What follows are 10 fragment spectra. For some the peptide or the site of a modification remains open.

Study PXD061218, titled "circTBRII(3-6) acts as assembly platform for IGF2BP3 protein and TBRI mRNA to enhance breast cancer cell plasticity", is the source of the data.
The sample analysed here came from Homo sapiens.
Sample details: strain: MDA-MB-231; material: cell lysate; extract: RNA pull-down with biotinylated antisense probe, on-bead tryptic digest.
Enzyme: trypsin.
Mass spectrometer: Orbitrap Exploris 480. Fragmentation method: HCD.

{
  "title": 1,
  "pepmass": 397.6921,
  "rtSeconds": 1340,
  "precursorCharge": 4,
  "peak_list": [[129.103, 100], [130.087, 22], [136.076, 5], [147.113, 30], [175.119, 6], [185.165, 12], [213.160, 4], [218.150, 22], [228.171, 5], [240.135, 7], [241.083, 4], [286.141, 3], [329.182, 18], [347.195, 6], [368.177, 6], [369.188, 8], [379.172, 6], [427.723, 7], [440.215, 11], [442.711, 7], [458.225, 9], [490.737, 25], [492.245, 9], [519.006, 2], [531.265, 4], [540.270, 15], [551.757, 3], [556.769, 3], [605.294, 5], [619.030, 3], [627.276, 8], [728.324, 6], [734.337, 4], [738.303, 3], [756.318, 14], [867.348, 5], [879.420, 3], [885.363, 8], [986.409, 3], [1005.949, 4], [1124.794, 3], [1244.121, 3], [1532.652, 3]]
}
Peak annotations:
* 147.113 = y1
* 218.150 = y2
* 347.195 = y3
* 551.757 = y9^2
* 368.177 = y9^3
* 228.171 = b2
* 427.723 = b7^2
* 492.245 = b8^2
* 556.769 = b9^2
* 129.103 = y1-H2O
* 130.087 = y1-NH3
* 329.182 = y3-H2O
* 458.225 = y4-H2O
* 369.188 = int. PRD
* 627.276 = int. PRDEE
* 756.318 = int. PRDEEE
Interpretation: VKEEPRDEEEEAK
Probability: 0.99

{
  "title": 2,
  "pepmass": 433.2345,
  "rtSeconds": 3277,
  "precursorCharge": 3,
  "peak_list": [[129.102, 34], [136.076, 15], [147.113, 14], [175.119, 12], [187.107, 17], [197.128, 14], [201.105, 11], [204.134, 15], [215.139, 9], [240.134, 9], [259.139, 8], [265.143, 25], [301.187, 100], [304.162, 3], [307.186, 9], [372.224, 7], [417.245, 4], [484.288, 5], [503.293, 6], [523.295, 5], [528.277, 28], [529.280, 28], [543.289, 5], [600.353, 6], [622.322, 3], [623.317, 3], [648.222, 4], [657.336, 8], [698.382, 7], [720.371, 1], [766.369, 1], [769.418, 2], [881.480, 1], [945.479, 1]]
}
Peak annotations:
* 147.113 = y1
* 204.134 = y2
* 301.187 = y3
* 529.280 = y5
* 265.143 = y5^2
* 657.336 = y7
* 528.277 = b5
* 698.382 = b7
* 769.418 = b8
* 129.102 = y1-H2O
* 187.107 = a2
Interpretation: DVKGQIGAPMPGK
Probability: 0.99

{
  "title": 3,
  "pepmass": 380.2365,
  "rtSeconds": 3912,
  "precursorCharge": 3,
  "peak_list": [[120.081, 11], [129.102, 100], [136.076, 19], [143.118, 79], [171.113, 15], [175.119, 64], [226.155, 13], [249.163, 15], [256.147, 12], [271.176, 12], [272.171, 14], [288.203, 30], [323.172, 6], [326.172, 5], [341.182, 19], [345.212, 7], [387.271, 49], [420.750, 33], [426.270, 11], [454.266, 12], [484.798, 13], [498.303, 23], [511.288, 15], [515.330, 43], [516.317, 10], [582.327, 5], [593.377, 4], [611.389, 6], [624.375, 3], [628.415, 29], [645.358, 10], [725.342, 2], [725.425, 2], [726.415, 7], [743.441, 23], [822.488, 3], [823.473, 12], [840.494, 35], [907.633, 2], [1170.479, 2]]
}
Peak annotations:
* 175.119 = y1
* 288.203 = y2
* 387.271 = y3
* 515.330 = y4
* 628.415 = y5
* 454.266 = b4
* 511.288 = b5
* 256.147 = b5^2
* 624.375 = b6
* 271.176 = y2-NH3
* 498.303 = y4-NH3
* 611.389 = y5-NH3
* 426.270 = a4
* 326.172 = int. LDP
Interpretation: KLDPGLQVLR
Probability: 0.65
Runners-up: KLDPGQLVLR (prob. 0.10)
The peaks leave doubt about the order of one residue pair.

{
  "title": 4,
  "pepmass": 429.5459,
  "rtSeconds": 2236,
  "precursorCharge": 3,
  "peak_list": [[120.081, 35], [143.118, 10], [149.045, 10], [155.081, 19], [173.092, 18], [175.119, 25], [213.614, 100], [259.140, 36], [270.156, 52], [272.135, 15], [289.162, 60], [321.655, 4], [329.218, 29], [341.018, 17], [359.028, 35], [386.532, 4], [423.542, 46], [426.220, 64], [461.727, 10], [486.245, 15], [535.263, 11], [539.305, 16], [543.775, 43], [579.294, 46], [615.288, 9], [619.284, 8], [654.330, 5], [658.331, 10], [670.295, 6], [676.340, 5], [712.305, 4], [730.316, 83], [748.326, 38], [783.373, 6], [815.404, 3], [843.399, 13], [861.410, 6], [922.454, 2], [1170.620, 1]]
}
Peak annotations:
* 175.119 = y1
* 289.162 = y2
* 426.220 = y3
* 213.614 = y3^2
* 539.305 = y4
* 270.156 = y4^2
* 654.330 = y5
* 783.373 = y6
* 543.775 = y8^2
* 579.294 = y9^2
* 386.532 = y9^3
* 748.326 = b6
* 861.410 = b7
* 272.135 = y2-NH3
* 922.454 = y7-NH3
* 461.727 = y7-NH3^2
* 535.263 = y8-NH3^2
* 486.245 = b4-H2O
* 615.288 = b5-H2O
* 730.316 = b6-H2O
* 843.399 = b7-H2O
* 173.092 = a2
* 423.542 = prec-H2O^3
* 120.081 = F immonium
Interpretation: EAFREDLHNR
Probability: 0.99

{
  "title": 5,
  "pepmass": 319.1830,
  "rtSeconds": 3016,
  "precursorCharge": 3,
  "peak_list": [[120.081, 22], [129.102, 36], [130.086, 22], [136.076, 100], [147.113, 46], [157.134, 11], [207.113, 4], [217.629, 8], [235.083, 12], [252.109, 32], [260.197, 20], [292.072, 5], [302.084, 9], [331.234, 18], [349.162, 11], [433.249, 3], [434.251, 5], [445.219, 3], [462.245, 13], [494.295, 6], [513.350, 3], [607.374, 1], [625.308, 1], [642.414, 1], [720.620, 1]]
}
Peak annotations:
* 147.113 = y1
* 260.197 = y2
* 331.234 = y3
* 494.295 = y4
* 252.109 = b2
* 349.162 = b3
* 462.245 = b4
* 625.308 = b5
* 129.102 = y1-H2O
* 130.086 = y1-NH3
* 235.083 = b2-NH3
* 445.219 = b4-NH3
* 434.251 = a4
* 136.076 = Y immonium
Interpretation: NHPLYALK
Probability: 0.99

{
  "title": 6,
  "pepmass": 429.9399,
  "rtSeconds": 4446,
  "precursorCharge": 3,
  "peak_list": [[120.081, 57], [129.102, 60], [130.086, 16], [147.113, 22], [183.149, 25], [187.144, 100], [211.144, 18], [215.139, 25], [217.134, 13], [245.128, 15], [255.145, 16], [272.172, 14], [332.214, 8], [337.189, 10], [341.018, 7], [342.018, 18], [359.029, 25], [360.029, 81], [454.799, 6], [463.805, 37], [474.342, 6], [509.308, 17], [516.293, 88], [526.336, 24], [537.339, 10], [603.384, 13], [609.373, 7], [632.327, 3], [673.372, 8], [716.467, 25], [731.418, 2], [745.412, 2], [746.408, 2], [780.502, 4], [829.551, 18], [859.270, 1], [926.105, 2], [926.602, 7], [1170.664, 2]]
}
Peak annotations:
* 147.113 = y1
* 474.342 = y4
* 603.384 = y5
* 716.467 = y6
* 829.551 = y7
* 926.602 = y8
* 463.805 = y8^2
* 537.339 = y9^2
* 215.139 = b2
* 129.102 = y1-H2O
* 130.086 = y1-NH3
* 454.799 = y8-H2O^2
* 187.144 = a2
* 183.149 = int. PL-CO
* 211.144 = int. PL
* 217.134 = int. FP-CO
* 245.128 = int. FP
* 120.081 = F immonium
Interpretation: TLFPLIEAKKK
Probability: 0.99

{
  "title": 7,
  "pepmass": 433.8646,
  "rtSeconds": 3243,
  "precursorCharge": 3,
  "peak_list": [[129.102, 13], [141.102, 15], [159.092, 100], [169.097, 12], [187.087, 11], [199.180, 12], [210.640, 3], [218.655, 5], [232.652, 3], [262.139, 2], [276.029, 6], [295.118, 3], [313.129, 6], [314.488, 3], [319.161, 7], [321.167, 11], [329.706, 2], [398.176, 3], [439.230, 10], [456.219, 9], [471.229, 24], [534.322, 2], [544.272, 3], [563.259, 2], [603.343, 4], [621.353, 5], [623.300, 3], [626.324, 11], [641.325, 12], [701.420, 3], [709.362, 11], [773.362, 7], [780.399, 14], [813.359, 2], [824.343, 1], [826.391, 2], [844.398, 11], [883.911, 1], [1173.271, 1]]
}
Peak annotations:
* 262.139 = y2
* 319.161 = y3
* 456.219 = y4
* 626.324 = y6
* 773.362 = y7
* 844.398 = y8
* 471.229 = y9^2
* 314.488 = y9^3
* 129.102 = y1-H2O
* 709.362 = y7-CH4SO
* 780.399 = y8-CH4SO
* 826.391 = y8-H2O
* 439.230 = y9-CH4SO^2
* 141.102 = int. PA-CO
* 169.097 = int. PA
* 623.300 = int. PAM(ox)GIH
* 159.092 = W immonium
Interpretation: DGWPAM(ox)GIHGDK
Probability: 0.99

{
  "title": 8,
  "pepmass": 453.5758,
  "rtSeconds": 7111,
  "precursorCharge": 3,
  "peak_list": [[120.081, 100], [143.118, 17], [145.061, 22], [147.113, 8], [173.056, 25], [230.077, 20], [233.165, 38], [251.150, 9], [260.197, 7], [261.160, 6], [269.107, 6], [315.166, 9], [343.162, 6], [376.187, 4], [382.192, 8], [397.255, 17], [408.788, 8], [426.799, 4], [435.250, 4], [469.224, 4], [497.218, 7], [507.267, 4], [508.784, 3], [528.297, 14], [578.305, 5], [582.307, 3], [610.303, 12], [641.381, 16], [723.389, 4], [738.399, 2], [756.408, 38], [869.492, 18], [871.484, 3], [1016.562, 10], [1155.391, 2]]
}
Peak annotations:
* 147.113 = y1
* 756.408 = y6
* 869.492 = y7
* 435.250 = y7^2
* 1016.562 = y8
* 508.784 = y8^2
* 738.399 = y6-H2O
* 120.081 = F immonium
Interpretation: WGVFLLYVSM(ox)K
Probability: 0.85

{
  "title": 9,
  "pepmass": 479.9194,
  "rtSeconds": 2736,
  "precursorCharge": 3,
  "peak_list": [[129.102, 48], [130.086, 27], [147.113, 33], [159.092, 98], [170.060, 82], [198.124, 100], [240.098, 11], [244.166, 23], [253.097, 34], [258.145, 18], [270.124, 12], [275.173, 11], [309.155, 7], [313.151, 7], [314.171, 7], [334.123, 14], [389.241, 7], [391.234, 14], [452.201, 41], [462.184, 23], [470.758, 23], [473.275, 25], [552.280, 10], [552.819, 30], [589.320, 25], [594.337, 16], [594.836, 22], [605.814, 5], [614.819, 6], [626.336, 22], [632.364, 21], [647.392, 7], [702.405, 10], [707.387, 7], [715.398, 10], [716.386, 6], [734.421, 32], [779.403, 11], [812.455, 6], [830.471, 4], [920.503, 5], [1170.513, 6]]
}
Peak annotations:
* 147.113 = y1
* 275.173 = y2
* 473.275 = y4
* 707.387 = y6
* 920.503 = y8
* 552.819 = y10^2
* 626.336 = y11^2
* 334.123 = b2
* 129.102 = y1-H2O
* 130.086 = y1-NH3
* 258.145 = y2-NH3
* 594.337 = y11-CH4SO^2
* 270.124 = b2-CH4SO
* 159.092 = W immonium
* 594.836 = y11-CH4SO^2 isotope
Interpretation: WM(ox)LAGRPHPTQK
Probability: 0.99

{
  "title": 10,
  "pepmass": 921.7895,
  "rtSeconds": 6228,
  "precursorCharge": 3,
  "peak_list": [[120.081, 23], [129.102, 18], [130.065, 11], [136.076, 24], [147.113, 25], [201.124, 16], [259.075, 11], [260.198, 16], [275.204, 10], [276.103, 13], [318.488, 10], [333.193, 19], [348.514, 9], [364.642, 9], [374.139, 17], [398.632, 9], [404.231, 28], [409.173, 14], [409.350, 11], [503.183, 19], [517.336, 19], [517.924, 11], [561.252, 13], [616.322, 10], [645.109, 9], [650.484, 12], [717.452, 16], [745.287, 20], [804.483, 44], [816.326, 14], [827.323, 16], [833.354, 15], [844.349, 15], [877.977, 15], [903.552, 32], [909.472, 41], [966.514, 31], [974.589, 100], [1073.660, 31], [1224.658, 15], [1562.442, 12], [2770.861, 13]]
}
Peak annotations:
* 147.113 = y1
* 260.198 = y2
* 517.336 = y5
* 717.452 = y7
* 804.483 = y8
* 903.552 = y9
* 974.589 = y10
* 1073.660 = y11
* 909.472 = y17^2
* 833.354 = b8
* 129.102 = y1-H2O
* 816.326 = b8-NH3
* 201.124 = int. SL
* 276.103 = int. QM(ox)
* 374.139 = int. PEM(ox)
* 503.183 = int. PEM(ox)E
* 745.287 = int. PEM(ox)ENQ
Interpretation: GEQM(ox)NSAVLPEM(ox)ENQVAVSSLSAVIK
Probability: 0.90